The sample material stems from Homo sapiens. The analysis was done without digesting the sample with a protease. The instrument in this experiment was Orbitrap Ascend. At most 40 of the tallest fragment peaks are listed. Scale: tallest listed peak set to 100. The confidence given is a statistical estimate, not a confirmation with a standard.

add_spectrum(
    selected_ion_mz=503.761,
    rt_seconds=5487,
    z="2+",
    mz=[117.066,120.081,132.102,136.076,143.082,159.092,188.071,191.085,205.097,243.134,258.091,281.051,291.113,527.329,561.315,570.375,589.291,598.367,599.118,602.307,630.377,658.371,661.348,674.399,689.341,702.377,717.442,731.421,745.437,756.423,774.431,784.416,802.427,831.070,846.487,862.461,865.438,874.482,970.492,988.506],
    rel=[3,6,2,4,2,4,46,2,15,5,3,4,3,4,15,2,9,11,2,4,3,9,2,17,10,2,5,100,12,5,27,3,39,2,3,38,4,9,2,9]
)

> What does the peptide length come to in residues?
9 residues in total.

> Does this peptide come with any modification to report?
No modifications to list.

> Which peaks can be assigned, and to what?
117.066 a2
159.092 imm(W)
205.097 y1
258.091 b3-H2O
561.315 y4
602.307 b6
661.348 a7
674.399 y5
689.341 b7
731.421 y6
774.431 a8
784.416 b8-H2O
802.427 b8
862.461 y7

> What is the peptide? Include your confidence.
GSMGLRSLW
Match confidence: confident, 99%
Close rivals: none found

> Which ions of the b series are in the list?
b6, b7 and b8.

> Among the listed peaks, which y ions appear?
y1, y4, y5, y6 and y7.